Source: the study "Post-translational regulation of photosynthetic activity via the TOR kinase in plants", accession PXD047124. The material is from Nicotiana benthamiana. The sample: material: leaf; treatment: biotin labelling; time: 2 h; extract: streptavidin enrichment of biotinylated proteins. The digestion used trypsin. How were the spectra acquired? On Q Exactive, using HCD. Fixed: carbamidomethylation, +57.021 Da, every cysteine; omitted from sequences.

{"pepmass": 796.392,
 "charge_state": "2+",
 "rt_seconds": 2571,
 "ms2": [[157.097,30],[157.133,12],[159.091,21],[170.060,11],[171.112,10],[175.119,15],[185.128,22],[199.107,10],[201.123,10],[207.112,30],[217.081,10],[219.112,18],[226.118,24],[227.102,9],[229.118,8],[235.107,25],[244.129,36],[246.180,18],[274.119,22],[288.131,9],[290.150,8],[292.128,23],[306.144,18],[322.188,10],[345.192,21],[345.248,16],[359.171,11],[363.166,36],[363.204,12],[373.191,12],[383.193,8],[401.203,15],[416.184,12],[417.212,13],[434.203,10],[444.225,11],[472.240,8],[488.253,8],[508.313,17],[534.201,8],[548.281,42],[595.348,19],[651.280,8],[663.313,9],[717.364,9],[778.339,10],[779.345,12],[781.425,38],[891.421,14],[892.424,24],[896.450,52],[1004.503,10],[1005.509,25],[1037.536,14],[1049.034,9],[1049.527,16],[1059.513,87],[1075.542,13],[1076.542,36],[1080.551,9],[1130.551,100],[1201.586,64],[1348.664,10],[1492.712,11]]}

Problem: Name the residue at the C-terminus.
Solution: Lysine, K.

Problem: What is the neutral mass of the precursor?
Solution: M = (m/z − 1.00728) × 2 = 1590.769 Da.

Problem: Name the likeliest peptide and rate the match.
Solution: VGSFAAYDWSYVVK (0.99)

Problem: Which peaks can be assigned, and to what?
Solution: 1130.551 y9 | 1059.513 y8 | 1201.586 y10 | 896.450 y7 | 781.425 y6 | 363.166 internal-GSFA | 244.129 b3 | 207.112 internal-SF-CO | 157.097 b2 | 235.107 internal-SF | 226.118 b3-H2O | 292.128 internal-GSF | 274.119 internal-WS | 159.091 Imm-W | 595.348 y5 | 219.112 internal-FA | 246.180 y2 | 306.144 internal-SFA | 508.313 y4 | 345.248 y3 | 373.191 b4-H2O | 1492.712 y13 | 444.225 b5-H2O | 1348.664 y11 | 288.131 internal-SFA-H2O | 290.150 internal-FAA

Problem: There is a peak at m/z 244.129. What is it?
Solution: Ion: b3. m/z: 244.129. Corresponds to the first 3 residues (VGS), charge 1+.